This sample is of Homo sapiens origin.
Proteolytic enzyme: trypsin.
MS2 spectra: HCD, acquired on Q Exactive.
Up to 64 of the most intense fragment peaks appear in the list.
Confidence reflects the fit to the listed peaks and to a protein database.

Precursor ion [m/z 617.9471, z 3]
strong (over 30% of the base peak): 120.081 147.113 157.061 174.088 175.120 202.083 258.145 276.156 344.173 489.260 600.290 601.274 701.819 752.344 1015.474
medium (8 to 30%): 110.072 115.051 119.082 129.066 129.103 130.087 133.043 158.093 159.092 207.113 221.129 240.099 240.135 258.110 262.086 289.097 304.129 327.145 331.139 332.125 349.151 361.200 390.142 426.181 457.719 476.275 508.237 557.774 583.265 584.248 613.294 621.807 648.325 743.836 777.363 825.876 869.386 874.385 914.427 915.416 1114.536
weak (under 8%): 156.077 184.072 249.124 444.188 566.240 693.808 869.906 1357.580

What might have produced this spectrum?
1. NSFTC[Carbamidomethyl]QVTHEGDTVEK 99%

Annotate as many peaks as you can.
{"imm H": 110.072, "imm F": 120.081, "y1-18": 129.103, "y1-17": 130.087, "imm C(cam)": 133.043, "y1": 147.113, "a2": 174.088, "b2-18": 184.072, "b2": 202.083, "internal-FT-28": 221.129, "internal-FT": 249.124, "y2-18": 258.145, "internal-TC[Carbamidomethyl]": 262.086, "y2": 276.156, "internal-C[Carbamidomethyl]Q": 289.097, "b3-18": 331.139, "b3-17": 332.125, "b3": 349.151, "internal-TC[Carbamidomethyl]Q": 390.142, "y8^2": 457.719, "y4": 476.275, "y9^2": 508.237, "y10^2": 557.774, "y11-17^2": 613.294, "y11^2": 621.807, "y6": 648.325, "y12^2": 701.819, "y13-17^2": 743.836, "y13^2": 752.344, "y7": 777.363, "y14^2": 825.876, "y15^2": 869.386, "y8": 914.427, "y9": 1015.474, "y10": 1114.536}

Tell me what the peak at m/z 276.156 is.
The peak at m/z 276.156 is assigned to y2, which represents the last 2 residues (EK), charge 1+.

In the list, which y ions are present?
y1, y2, y4, y6, y7, y8, y9, y10, y11, y12, y13, y14 and y15.

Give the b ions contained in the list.
b2 and b3.